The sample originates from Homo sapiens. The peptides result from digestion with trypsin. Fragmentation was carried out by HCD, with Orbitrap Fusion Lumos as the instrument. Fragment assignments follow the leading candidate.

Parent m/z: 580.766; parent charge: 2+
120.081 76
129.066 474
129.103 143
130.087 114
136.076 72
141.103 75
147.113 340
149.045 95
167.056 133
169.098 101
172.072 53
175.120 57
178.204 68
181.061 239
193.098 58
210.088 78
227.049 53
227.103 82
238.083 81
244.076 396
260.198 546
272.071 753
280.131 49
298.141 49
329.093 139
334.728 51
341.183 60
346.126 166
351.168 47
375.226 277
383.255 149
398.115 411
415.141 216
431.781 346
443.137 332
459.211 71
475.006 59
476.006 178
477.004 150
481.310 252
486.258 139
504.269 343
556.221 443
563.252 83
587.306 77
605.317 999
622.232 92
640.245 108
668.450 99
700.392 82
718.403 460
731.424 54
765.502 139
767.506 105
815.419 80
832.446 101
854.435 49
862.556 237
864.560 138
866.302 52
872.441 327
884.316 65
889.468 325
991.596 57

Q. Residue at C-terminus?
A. That is lysine (K).

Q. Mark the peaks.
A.
147.113	y1 +K
260.198	y2 +L
375.226	y3 +D
504.269	y4 +E
605.317	y5 +T
718.403	y6 +L
832.446	y7 +N
889.468	y8 +G
272.071	b2 +[Gln->pyro-Glu]-QC[Carbamidomethyl]
329.093	b3 +G
443.137	b4 +N
556.221	b5 +L
129.103	y1-H2O
130.087	y1-NH3
486.258	y4-H2O
587.306	y5-H2O
700.392	y6-H2O
815.419	y7-NH3
872.441	y8-NH3
640.245	b6-NH3
884.316	b8-NH3
244.076	a2
415.141	a4
172.072	internal GN
346.126	internal TED
459.211	internal LTED

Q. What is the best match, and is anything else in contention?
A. [Gln->pyro-Glu]-QC[Carbamidomethyl]GNLTEDLK
Confidence in the match: 99%

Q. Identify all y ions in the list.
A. y1, y2, y3, y4, y5, y6, y7 and y8.